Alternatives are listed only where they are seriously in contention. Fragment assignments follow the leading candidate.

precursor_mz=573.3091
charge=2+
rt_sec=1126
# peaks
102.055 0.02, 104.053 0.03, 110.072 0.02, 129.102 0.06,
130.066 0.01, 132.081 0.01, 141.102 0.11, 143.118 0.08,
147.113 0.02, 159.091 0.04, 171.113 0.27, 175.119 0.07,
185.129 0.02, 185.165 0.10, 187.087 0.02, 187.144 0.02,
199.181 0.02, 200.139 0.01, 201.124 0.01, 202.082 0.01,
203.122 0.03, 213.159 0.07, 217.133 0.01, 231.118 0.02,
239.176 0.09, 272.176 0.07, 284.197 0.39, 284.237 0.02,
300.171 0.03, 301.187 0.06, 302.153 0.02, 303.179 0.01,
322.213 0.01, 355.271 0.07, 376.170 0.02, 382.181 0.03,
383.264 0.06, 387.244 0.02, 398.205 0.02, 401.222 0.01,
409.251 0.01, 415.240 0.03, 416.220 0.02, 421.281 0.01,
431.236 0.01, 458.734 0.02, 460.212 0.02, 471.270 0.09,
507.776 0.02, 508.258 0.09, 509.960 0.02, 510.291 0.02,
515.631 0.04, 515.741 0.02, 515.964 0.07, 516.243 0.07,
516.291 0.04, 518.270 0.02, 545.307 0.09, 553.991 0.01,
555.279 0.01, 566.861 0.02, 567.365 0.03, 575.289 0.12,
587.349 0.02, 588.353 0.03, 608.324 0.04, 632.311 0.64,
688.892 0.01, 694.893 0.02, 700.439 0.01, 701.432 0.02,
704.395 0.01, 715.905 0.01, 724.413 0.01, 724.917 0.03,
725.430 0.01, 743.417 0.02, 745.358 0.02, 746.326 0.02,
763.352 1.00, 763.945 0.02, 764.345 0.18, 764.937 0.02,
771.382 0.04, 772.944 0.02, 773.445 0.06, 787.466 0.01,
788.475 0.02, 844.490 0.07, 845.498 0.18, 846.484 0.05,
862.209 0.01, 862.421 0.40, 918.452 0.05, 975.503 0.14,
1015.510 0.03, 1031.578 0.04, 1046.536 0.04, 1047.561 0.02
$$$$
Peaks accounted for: 175.12 = y1 | 303.18 = y3 | 431.24 = y4 | 518.27 = y5 | 575.29 = y6 | 632.31 = y7 | 763.35 = y8 | 382.18 = y8++ | 862.42 = y9 | 975.50 = y10 | 1046.54 = y11 | 171.11 = b2 | 284.20 = b3 | 383.26 = b4 | 746.33 = y8-NH3 | 143.12 = a2 | 355.27 = a4 | 185.13 = int. AL | 185.17 = int. LV-CO | 202.08 = int. GGS | 203.12 = int. VM-CO | 213.16 = int. LV | 231.12 = int. VM | 401.22 = int. LVMG | 415.24 = int. ALVM | 104.05 = imm(M)
Shortlist:
1) VALVMGGSQGAR (prob. 99%)
Modified residues: none
Elemental formula: C47H84N16O15S
Calculated mass: 1144.6023 Da
Precursor error: +1.2 ppm
Intensity explained: 59%
Cleavages seen: 10 of 11
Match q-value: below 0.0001
From protein: UDP-N-acetylglucosamine--N-acetylmuramyl-(pentapeptide) pyrophosphoryl-undecaprenol N-acetylglucosamine transferase (murG, B2UPW1)
Residues the ladder does not order: G10-A11
Apparently also in the isolation window: IWGSLSAKPGK, 2+, precursor 572.33. Ions: 147.11 = y1 | 300.17 = b2 | 301.19 = y3 | 587.35 = y6 | 700.44 = y7 | 787.47 = y8 | 844.49 = y9

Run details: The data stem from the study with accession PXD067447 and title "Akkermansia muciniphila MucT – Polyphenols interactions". The biological source of the sample is Akkermansia muciniphila ATCC BAA-835. Sample conditions: strain: MucT (ATCC BAA-835); material: cells; medium: basal medium; treatment: vehicle control; time: 12 h. The proteins had been digested by trypsin. The spectra come from Orbitrap Exploris 480, and fragmentation was by HCD.